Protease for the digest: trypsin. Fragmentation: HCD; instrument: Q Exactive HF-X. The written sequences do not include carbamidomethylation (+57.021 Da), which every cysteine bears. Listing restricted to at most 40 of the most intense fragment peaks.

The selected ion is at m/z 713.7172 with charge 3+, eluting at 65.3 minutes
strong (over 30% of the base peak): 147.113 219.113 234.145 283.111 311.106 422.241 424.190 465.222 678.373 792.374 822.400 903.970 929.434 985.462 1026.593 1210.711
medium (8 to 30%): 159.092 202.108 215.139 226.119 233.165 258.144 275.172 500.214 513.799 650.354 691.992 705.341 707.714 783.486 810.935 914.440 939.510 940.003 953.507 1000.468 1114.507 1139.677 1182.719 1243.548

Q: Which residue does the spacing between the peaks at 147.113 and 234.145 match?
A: The interval measures 87.032 and matches serine (S), residue mass 87.032.

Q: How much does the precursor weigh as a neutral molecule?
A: The calculation (m/z − 1.00728) × 3 returns 2138.130 Da.

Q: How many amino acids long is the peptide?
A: Residues: 20.

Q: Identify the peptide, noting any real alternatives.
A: FIGRPVLWGLAHSGEEGVSK (high, 99%)

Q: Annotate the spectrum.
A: 147.113 (y1); 159.092 (imm W); 233.165 (a2); 234.145 (y2); 465.222 (y9^2); 513.799 (b9^2); 705.341 (y7); 707.714 (parent-H2O^3); 783.486 (b7); 792.374 (y8); 810.935 (b15^2); 903.970 (b17^2); 929.434 (y9); 940.003 (y18^2); 953.507 (b18^2); 1000.468 (y10); 1026.593 (b9); 1139.677 (b10); 1182.719 (a11); 1210.711 (b11)

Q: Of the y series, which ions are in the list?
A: y1, y2, y7, y8, y9, y10 and y18.

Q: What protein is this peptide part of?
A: Glycolate Oxidase (GOX, D8LDI6), residues 336 to 355.

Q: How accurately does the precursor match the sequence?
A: The error is +1.2 ppm, given a calculated m/z of 713.7164.

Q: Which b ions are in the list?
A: b7, b9, b10, b11, b15, b17 and b18.